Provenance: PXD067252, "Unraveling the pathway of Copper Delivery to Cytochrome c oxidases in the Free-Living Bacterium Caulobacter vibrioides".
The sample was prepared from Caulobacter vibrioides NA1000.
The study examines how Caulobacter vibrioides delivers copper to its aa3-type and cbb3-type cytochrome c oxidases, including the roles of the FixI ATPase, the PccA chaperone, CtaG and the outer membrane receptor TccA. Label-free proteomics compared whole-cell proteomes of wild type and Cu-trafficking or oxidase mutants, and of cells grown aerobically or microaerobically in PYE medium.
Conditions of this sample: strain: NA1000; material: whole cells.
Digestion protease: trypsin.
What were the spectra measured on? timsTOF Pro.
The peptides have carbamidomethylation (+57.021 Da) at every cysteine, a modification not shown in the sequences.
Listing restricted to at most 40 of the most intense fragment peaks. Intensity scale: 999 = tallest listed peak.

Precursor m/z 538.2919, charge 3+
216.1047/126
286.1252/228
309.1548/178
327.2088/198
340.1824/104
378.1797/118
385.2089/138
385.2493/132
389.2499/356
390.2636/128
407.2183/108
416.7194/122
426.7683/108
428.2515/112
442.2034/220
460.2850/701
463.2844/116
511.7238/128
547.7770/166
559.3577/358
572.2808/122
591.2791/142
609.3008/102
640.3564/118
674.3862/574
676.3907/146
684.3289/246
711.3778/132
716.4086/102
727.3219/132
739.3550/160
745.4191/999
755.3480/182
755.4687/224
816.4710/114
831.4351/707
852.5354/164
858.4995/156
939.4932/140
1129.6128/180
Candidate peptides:
#1 GNQALAEAIADVATLR (confidence 0.99)
Modifications: none
Calculated mass: 1611.8580 Da
Precursor error: -2.6 ppm
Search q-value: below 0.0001
Protein match: TIR-like nucleotide binding protein (CCNA_02785, A0A0H3CAQ2)
Location: 26-41
Protein's organism: Caulobacter vibrioides
Peak annotations: int(ALAE) at 385.2089 | y3 at 389.2499 | y4 at 460.2850 | y5 at 559.3577 | y6 at 674.3862 | b7 at 684.3289 | y7 at 745.4191 | y8 at 858.4995 | b10 at 939.4932 | y11 at 1129.6128